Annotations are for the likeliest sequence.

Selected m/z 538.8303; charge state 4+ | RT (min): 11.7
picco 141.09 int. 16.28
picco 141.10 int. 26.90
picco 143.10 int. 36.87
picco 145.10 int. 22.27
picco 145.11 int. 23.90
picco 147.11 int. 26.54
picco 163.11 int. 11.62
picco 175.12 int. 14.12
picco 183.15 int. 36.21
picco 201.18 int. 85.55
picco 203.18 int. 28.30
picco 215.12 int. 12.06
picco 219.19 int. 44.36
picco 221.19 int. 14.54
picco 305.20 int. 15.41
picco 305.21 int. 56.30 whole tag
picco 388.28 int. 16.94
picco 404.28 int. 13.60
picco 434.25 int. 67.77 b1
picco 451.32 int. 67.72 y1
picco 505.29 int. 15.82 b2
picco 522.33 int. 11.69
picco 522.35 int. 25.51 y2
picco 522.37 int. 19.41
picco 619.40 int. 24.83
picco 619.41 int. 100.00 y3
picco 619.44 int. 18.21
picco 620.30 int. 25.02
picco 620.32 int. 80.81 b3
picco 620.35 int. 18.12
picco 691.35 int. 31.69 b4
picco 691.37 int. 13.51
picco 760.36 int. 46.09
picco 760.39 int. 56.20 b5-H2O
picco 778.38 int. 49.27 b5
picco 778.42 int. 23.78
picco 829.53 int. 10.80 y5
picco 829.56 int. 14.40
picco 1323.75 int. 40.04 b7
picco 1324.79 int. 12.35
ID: (itraq8)-EADASLK(itraq8)PLPAK(itraq8)
Confidence in the match: 0.99
Alternative assignments: none in contention
Calculated monoisotopic mass: 2151.3031 Da
Precursor mass error: -5.1 ppm
Matched intensity: 47%
Bonds covered: 9 of 11
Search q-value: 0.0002
Precursor neutral mass: 2151.292 Da

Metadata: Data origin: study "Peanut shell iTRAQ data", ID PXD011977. Sample: Arachis hypogaea. Peptides were produced with trypsin as the protease. Recorded on TripleTOF 5600.